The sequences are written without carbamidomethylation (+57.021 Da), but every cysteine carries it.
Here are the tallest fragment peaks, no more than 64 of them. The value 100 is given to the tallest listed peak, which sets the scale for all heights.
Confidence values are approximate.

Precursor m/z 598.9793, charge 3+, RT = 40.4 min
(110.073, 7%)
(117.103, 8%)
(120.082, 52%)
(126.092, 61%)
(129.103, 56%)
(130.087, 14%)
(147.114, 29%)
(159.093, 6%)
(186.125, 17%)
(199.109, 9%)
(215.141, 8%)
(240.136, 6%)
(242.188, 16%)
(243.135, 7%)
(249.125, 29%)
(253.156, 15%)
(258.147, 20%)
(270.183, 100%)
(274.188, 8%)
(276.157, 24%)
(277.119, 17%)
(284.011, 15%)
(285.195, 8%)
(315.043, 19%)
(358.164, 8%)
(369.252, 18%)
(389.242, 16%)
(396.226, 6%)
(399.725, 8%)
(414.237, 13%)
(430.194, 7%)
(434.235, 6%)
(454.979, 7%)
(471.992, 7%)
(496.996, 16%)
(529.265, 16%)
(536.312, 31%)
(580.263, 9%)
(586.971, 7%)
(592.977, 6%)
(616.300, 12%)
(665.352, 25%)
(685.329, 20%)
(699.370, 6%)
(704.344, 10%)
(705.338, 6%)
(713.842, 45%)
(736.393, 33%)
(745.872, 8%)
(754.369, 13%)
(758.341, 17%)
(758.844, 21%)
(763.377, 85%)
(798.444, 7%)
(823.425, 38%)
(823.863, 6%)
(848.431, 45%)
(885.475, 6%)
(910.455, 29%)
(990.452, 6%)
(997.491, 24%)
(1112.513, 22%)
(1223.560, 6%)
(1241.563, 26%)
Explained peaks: 147.11: y1, 276.16: y2, 389.24: y3, 536.31: y4, 665.35: y5, 736.39: y6, 823.43: y7, 910.46: y8, 997.49: y9, 1112.51: y10, 1241.56: y11, 685.33: y12 2+, 713.84: y13 2+, 763.38: y14 2+, 270.18: b2, 369.25: b3, 798.44: b7, 399.73: b7 2+, 885.48: b8, 129.10: y1-H2O, 130.09: y1-NH3, 258.15: y2-H2O, 1223.56: y11-H2O, 754.37: y14-H2O 2+, 253.16: b2-NH3, 434.24: b8-H2O 2+, 242.19: a2, 592.98: p-H2O 3+, 186.13: int(GK), 215.14: int(LE-CO), 243.14: int(LE), 249.13: int(EF-CO), 277.12: int(EF), 285.20: int(KVG), 414.24: int(VGKE), 430.19: int(GKED), 120.08: immonium F
Best hit: [+42.0106]-VKVGKEDSSSAEFLEK [fairly confident]; alternatively VK[+42.0106]VGKEDSSSAEFLEK [doubtful]
The peaks do not settle the modification site.
Explained intensity: 72% | Bonds covered: 14 of 15 | Protein's organism: Homo sapiens | Residues whose order the peaks leave open: V1-K2

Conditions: Derived from Homo sapiens. Peptides were produced with trypsin as the protease. Fragment ions were generated by HCD.